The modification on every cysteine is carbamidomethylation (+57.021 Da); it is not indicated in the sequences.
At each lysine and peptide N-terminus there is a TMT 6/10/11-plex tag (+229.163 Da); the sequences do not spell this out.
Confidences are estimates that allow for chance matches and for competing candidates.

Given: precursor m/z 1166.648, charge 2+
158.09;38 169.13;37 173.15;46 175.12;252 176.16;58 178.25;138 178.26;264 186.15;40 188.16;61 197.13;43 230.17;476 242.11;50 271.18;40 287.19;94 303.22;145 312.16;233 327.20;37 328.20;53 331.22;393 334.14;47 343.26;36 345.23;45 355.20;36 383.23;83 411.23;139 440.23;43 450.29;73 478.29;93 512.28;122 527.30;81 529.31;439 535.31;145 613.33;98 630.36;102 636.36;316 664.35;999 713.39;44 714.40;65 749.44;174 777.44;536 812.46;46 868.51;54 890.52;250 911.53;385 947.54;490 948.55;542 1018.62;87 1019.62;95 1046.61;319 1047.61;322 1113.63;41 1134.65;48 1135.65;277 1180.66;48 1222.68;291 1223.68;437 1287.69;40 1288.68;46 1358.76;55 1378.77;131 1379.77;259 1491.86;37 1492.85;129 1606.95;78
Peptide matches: {"TFGEIIGVPVDVVM(ox)TPSGLR": "99%"}
Mods: oxidation on M14 | Molecular formula: C102[13C]4H175N24[15N]O31S | Calculated mass: 2331.2711 Da | Bonds covered: 12 of 19 | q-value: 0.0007
Ions assigned: 158.09 is y1-NH3 | 169.13 is int VP-CO | 175.12 is y1 | 197.13 is int VP | 230.17 is whole tag | 242.11 is int PSG | 271.18 is y2-NH3 | 303.22 is a1 | 312.16 is int PVD | 328.20 is y3-NH3 | 331.22 is b1 | 334.14 is int FGE | 345.23 is y3 | 355.20 is int PSGL | 411.23 is int VPVD | 450.29 is a2 | 478.29 is b2 | 512.28 is y5-NH3 | 529.31 is y5 | 535.31 is b3 | 613.33 is y6-NH3 | 630.36 is y6 | 636.36 is a4 | 664.35 is b4 | 713.39 is y7-CH4SO | 749.44 is a5 | 777.44 is b5 | 812.46 is y8-CH4SO | 890.52 is b6 | 911.53 is y9-CH4SO | 947.54 is b7 | 948.55 is b7+i | 1018.62 is a8 | 1019.62 is a8+i | 1046.61 is b8 | 1047.61 is b8+i | 1134.65 is prec-CH4SO^2 | 1222.68 is y12-CH4SO | 1223.68 is y12-CH4SO+i | 1378.77 is y14-CH4SO | 1491.86 is y15-CH4SO

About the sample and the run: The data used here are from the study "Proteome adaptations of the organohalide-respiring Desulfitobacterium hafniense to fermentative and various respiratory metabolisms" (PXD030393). Organism of origin: Desulfitobacterium hafniense DCB-2. Experimental condition: strain: DCB-2; material: cells; extract: OFF-Gel peptide fraction; fraction: 01. The protease here was trypsin. Spectra were acquired by HCD fragmentation; the instrument was Orbitrap Fusion Lumos.